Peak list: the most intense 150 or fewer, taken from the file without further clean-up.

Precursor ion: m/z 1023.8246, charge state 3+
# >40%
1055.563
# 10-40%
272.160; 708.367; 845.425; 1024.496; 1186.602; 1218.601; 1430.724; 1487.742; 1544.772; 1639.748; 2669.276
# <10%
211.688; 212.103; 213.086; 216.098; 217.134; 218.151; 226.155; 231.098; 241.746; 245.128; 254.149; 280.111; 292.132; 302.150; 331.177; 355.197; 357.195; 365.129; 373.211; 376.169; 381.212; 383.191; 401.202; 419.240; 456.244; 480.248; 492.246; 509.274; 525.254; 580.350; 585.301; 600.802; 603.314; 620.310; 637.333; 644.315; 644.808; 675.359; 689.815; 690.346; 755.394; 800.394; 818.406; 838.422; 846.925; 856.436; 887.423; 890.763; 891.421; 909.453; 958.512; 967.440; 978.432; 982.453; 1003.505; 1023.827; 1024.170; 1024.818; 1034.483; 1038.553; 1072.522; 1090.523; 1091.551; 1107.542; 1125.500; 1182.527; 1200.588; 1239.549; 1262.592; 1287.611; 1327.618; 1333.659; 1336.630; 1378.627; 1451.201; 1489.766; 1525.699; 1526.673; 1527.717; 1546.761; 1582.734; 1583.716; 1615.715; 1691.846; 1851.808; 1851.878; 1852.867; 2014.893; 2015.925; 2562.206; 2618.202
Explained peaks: 218.151 y2, 381.212 y3, 509.274 y4, 637.333 y5, 708.367 y6, 845.425 y7, 958.512 y8, 1055.563 y9, 1186.602 y10, 1333.659 y11, 1430.724 y12, 1487.742 y13, 1544.772 y14, 1691.846 y15, 1851.878 y16, 2669.276 y23, 272.160 b3, 401.202 b4, 755.394 b7, 856.436 b8, 1003.505 b9, 1090.523 b10, 1218.601 b11, 1378.627 b12, 689.815 b12^2, 1525.699 b13, 1582.734 b14, 1639.748 b15, 2014.893 b18, 492.246 y4-17, 620.310 y5-17, 1038.553 y9-17, 585.301 y10-17^2, 1527.717 y14-17, 254.149 b3-18, 383.191 b4-18, 480.248 b5-18, 838.422 b8-18, 1072.522 b10-18, 1200.588 b11-18, 600.802 b11-18^2, 1336.630 b24-17^2, 373.211 a4, 1023.827 precursor^3, 212.103 int(GGP), 213.086 int(TE-18), 216.098 int(SQ), 217.134 int(PF-28), 226.155 int(PK), 231.098 int(TE), 245.128 int(PF), 302.150 int(GPF), 355.197 int(EPK), 365.129 int(C(cam)FG), 376.169 int(PFM), 419.240 int(PLHA), 456.244 int(TEPK), 603.314 int(PKETF), 675.359 int(PLHAQQ), 690.346 int(PKETFS), 1852.867 y16+i
Peptide call: GITEPKETFSQC(cam)FGGPFMPLHAQQYAK
Match probability: 0.99
Other contenders: -
Mods: carbamidomethylation on C12
Chemical formula: C139H205N35O40S2
Explained intensity: 83%
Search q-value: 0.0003
Measured neutral mass: 3068.452 Da

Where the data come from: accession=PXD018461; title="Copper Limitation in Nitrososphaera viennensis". Source organism: Nitrososphaera viennensis EN76. Proteins were proteolysed with trypsin. Instrument for these spectra: Q Exactive Plus. Fragment m/z values are singly charged equivalents where a charge could be assigned, and as recorded otherwise.